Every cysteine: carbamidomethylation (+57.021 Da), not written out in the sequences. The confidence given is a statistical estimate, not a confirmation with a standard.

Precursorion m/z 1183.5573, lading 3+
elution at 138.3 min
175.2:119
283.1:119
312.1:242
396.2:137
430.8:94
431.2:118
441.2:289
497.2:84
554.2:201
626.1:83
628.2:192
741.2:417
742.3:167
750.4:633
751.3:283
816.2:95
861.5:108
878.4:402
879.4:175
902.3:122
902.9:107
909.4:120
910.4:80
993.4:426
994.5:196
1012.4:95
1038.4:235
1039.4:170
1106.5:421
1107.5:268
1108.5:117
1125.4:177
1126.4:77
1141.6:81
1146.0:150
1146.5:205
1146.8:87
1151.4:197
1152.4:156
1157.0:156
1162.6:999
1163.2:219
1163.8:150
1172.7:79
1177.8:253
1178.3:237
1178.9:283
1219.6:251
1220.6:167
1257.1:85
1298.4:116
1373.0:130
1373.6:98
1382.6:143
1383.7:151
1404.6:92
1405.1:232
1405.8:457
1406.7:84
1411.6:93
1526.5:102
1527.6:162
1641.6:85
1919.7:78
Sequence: LPGQTEDPAELM(+15.99)LDNYDTM(+15.99)YLLDQPVIEHR
Estimated confidence: confident
Competing matches: none found
Calculated mass: 3547.6487 Da | Mass error: +0.4 ppm | Share of listed intensity explained: 59% | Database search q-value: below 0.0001 | Taxon: Mus musculus | Neutral mass: 3547.650 Da | Residues whose order the peaks leave open: P2-G3, P8-A9, D14-Y16, D17-M19, P25-V26
Fragment ions: [(750.4, "y6"), (993.4, "y8"), (1106.5, "y9"), (741.2, "b7"), (878.4, "y7"), (441.2, "y3"), (751.3, "y6 isotope"), (1107.5, "y9 isotope"), (1177.8, "precursor-H2O³⁺"), (1219.6, "y10"), (312.1, "y2"), (1038.4, "b10"), (1405.1, "y23²⁺"), (554.2, "y4"), (1151.4, "b11"), (994.5, "y8 isotope"), (879.4, "y7 isotope"), (1039.4, "b10 isotope"), (742.3, "b7 isotope"), (1220.6, "y10 isotope"), (1152.4, "b11 isotope"), (1146.0, "y29³⁺"), (1382.6, "y11"), (396.2, "b4"), (902.3, "b16²⁺"), (909.4, "b9"), (175.2, "y1"), (1298.4, "b12"), (861.5, "y7-NH3"), (1526.5, "y25²⁺ or b14"), (1411.6, "b13"), (1641.6, "y27²⁺"), (497.2, "b5"), (626.1, "b6"), (910.4, "b9 isotope")]

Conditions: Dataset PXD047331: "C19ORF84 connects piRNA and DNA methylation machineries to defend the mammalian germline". Source species: Mus musculus. Proteins were proteolysed with trypsin. How were the spectra acquired? On Orbitrap Fusion Lumos, using HCD. Low-resolution MS/MS; allow 0.5 m/z on fragment masses.